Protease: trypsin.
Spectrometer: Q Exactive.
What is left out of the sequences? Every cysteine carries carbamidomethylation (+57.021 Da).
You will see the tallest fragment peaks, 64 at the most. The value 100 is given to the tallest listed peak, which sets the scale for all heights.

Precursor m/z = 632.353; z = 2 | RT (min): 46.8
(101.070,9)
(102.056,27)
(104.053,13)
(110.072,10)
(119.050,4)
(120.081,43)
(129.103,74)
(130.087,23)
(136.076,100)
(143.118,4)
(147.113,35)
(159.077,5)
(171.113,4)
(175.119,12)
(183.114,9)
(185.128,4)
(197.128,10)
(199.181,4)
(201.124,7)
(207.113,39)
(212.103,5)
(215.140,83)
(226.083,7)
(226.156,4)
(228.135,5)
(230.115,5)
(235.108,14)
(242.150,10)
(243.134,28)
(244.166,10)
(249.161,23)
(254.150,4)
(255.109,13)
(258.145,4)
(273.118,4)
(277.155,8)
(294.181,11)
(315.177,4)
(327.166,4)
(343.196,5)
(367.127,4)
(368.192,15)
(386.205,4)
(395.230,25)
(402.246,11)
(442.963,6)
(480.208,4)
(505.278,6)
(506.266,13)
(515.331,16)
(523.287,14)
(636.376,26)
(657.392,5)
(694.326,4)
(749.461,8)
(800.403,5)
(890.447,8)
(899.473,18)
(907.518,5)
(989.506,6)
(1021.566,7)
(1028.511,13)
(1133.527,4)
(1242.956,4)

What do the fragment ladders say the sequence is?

The precursor ion (m/z 632.353, charge 2+) has a neutral mass of 1262.691 Da.

y series, C-terminal end first, starting from the mass of water plus a proton (19.018):
y1 147.113: +128.095 = K
y2 294.181: +147.068 = F
y3 395.230: +101.049 = T
y4 523.287: +128.057 = Q
y5 636.376: +113.089 = L/I
y6 749.461: +113.085 = L/I
y8 907.518: +158.057 = a gap that may be A + S, or G + T (this step gives no order)
y9 1021.566: +114.048 = N
Gap between the last y ion and the whole peptide (MH+): 242.13 = a gap that may be E + L/I, or K + N (this step gives no order)

Together the steps give [242.13]N[158.057]LLQTFK, with each open stretch written as its mass. Each L may be isoleucine.

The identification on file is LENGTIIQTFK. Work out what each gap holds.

242.13 Da is LE, whose residues add up to 242.127.
158.057 Da is GT, whose residues add up to 158.069.
Total: 1262.687 Da calculated, 1262.691 Da from the precursor.

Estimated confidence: 99%
Peaks accounted for:
m/z 215.140: a2
m/z 129.103: y1-18
m/z 120.081: F immonium
m/z 147.113: y1
m/z 243.134: b2
m/z 102.056: E immonium
m/z 636.376: y5
m/z 395.230: y3
m/z 130.087: y1-17
m/z 523.287: y4
m/z 255.109: internal NGT-18
m/z 506.266: y4-17
m/z 294.181: y2
m/z 101.070: Q immonium
m/z 277.155: y2-17
m/z 749.461: y6
m/z 1021.566: y9
m/z 505.278: y4-18
m/z 907.518: y8
m/z 343.196: internal IQT
m/z 386.205: internal NGTI
m/z 273.118: internal NGT